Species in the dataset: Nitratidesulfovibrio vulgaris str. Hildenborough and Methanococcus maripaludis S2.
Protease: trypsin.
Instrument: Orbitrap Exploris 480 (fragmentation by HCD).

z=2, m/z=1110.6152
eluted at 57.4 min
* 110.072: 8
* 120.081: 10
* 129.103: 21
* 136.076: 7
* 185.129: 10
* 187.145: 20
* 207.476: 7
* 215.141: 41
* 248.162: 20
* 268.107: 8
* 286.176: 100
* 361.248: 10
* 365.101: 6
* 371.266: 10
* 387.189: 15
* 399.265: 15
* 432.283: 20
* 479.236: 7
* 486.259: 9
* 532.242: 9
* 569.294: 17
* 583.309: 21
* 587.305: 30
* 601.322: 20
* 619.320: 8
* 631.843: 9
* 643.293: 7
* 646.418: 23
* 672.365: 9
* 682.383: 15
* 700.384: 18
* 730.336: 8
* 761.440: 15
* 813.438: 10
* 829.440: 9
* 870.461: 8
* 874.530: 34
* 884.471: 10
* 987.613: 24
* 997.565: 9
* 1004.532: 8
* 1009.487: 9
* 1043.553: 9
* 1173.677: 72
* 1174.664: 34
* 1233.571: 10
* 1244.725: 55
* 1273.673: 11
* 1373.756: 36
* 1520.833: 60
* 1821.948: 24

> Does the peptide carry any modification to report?
No, nothing to report.

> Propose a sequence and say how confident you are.
TLAISDVFEAGEIIDTLAITK, 99%

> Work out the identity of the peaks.
286.176 b3+, 1173.677 y11+, 1520.833 y14+, 1244.725 y12+, 215.141 b2+, 1373.756 y13+, 874.530 y8+, 1821.948 y17+, 987.613 y9+, 646.418 y6+, 583.309 b6-H2O+, 129.103 y1-H2O+, 248.162 y2+, 432.283 y4+, 601.322 b6+, 187.145 a2+, 700.384 b7+, 682.383 b7-H2O+, 761.440 y7+, 399.265 b4+, 387.189 internal-AISD, 361.248 y3+, 120.081 immonium F, 371.266 a4+, 185.129 internal-LA, 829.440 b8-H2O+

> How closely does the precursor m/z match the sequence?
Expected m/z 1110.6041; deviation +10.0 ppm.

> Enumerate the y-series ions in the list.
y2, y3, y4, y6, y7, y8, y9, y11, y12, y13, y14 and y17.

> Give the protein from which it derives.
Large ribosomal subunit protein uL3 (rpl3, Q6LX10, Methanococcus maripaludis), residues 182 to 202.

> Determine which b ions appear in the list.
b2, b3, b4, b6 and b7.